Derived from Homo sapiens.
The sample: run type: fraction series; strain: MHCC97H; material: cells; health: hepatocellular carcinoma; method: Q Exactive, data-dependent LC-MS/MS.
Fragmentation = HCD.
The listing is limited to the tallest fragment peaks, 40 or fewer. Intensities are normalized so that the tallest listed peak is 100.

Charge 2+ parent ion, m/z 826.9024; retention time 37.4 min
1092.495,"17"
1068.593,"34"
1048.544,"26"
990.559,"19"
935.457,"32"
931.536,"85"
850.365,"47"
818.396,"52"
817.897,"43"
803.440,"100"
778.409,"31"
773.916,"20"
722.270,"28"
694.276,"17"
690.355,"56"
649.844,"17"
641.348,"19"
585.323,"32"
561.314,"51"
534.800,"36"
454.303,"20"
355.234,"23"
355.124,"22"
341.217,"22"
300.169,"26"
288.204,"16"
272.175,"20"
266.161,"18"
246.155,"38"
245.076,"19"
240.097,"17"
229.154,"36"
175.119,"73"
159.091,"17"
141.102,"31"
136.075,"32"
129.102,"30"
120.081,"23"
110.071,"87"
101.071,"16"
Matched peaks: 101.071 Q immonium; 110.071 H immonium; 159.091 W immonium; 175.119 y1; 240.097 b2; 245.076 int DE; 266.161 int HK; 272.175 int WL-CO; 288.204 y2; 300.169 int WL; 355.124 b3; 534.800 y8++; 561.314 y4; 585.323 y9++; 649.844 y10++; 690.355 y5; 694.276 a6; 722.270 b6; 803.440 y6; 817.897 p-H2O++; 818.396 p-NH3++; 850.365 b7; 931.536 y7; 1068.593 y8; 1092.495 b9
Matches: {"[Gln->pyro-Glu]-QQDETHKLESWLR": 0.99}
Mods: cyclisation to pyroglutamate on the N-terminus; Molecular formula: C72H109N21O24; Monoisotopic mass: 1651.7954 Da; Precursor mass error: -3.1 ppm; Share of listed intensity explained: 70%; From protein: Testis-expressed protein 10 (TEX10, Q9NXF1); Position in protein: 372-384; Taxon: Homo sapiens; Neutral mass: 1651.790 Da; Stretches of unproven order: Q1-Q2, S10-W11